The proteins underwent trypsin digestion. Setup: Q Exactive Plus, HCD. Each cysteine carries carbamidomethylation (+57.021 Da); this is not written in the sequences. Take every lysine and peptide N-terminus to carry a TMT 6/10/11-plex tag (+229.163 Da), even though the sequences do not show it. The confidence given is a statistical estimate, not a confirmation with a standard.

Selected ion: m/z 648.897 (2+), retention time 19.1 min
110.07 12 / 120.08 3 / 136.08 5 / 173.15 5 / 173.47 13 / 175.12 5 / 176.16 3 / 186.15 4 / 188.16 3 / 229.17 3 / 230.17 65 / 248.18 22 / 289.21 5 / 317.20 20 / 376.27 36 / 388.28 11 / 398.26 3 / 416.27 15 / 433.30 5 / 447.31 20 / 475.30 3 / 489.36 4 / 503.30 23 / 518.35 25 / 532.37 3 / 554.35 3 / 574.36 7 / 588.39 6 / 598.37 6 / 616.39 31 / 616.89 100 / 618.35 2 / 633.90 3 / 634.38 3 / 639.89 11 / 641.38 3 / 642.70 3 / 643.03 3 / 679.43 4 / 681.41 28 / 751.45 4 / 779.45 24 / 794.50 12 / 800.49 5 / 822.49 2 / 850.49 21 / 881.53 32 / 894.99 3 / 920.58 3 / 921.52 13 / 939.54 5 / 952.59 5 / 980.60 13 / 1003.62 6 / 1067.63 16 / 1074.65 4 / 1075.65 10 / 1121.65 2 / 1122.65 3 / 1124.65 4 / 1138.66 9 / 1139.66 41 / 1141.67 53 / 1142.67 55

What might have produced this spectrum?
SVSLYAAK
Reliability: firm

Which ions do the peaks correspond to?
imm. Y (136.08), whole tag (230.17), a1 (289.21), b1 (317.20), y1 (376.27), a2 (388.28), b2-H2O (398.26), b2 (416.27), y2 (447.31), a3 (475.30), b3 (503.30), y3 (518.35), a4 (588.39), b4-H2O (598.37), b4 (616.39), prec-H2O²⁺ (639.89), y4 (681.41), a5 (751.45), b5 (779.45), y5 (794.50), a6 (822.49), b6 (850.49), y6 (881.53), b7 (921.52), y7 (980.60)